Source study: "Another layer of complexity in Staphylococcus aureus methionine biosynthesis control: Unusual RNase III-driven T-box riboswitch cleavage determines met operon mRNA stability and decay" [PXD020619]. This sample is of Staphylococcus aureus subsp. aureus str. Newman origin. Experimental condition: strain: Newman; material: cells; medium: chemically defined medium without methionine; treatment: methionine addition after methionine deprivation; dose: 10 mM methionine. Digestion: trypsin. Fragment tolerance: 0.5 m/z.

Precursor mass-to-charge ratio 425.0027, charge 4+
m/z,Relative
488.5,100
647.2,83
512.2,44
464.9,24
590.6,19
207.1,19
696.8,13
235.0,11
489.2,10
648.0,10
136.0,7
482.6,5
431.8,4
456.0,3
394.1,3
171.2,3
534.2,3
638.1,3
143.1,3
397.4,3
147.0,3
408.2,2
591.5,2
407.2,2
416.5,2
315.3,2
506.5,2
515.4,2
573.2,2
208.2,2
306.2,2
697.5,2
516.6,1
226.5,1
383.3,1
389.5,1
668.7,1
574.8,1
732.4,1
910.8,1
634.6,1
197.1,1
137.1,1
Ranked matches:
- YAAVLLRPFLTHAPK 0.99
Mods: none
Formula: C82H129N21O18
Calculated monoisotopic mass: 1695.9824 Da
Cleavages seen: 9 of 14
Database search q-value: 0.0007
Order not fixed by the main ion series: F9-P14
Interpreted peaks: y_1 (147.0); a_2 (207.1); b_2 (235.0); y_7 2+ (407.2); y_11 3+ (431.8); y_8 2+ (456.0); y_12 3+ (464.9); y_13 3+ (488.5); y_14 3+ (512.2); y_9 2+ (534.2); y_10 2+ (590.6); y_11-H2O 2+ (638.1); y_11 2+ (647.2); y_12 2+ (696.8)